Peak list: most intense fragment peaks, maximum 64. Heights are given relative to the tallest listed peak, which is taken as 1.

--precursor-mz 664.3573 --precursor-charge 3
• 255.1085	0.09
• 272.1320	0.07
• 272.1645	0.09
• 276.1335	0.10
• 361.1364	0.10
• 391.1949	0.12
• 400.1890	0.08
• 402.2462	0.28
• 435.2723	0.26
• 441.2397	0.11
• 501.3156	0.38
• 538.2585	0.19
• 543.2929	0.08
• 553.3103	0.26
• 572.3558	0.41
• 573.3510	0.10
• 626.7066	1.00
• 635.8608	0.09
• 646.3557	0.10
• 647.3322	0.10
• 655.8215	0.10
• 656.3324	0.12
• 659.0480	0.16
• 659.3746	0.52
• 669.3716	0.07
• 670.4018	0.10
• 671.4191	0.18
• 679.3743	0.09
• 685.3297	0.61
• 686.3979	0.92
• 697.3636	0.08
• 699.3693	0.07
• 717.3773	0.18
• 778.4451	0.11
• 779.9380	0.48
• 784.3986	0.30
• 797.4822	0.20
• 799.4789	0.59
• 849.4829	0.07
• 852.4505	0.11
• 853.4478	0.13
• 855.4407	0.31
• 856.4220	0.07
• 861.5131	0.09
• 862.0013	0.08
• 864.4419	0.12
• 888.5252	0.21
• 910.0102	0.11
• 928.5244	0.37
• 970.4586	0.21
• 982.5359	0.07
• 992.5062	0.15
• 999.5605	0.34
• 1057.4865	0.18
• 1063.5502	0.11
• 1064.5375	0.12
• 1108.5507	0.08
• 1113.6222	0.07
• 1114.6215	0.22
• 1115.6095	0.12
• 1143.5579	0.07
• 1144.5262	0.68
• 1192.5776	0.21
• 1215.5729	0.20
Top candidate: LKEASTSFQAELNAVQVR
Match probability: 99%
Formula: C86H143N25O29; Mass error: +0.9 ppm; Backbone bonds with an ion: 9 of 17; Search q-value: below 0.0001; Protein's organism: Myxococcus xanthus; Observed mass: 1990.050 Da
Identified fragments: 686.3979 y6, 799.4789 y7, 572.3558 y5, 501.3156 y4, 928.5244 y8, 999.5605 y9, 402.2462 y3, 1192.5776 b11, 717.3773 b7, 992.5062 b9, 864.4419 b8, 1063.5502 b10, 982.5359 y9-17, 669.3716 y6-17, 699.3693 b7-18

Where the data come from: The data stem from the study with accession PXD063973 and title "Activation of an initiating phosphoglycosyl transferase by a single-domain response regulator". The origin of the sample is Myxococcus xanthus DK 1622. Sample conditions: strain: DK1622 background; material: cells. The protease used was trypsin. MS2 spectra: HCD, acquired on Orbitrap Exploris 480.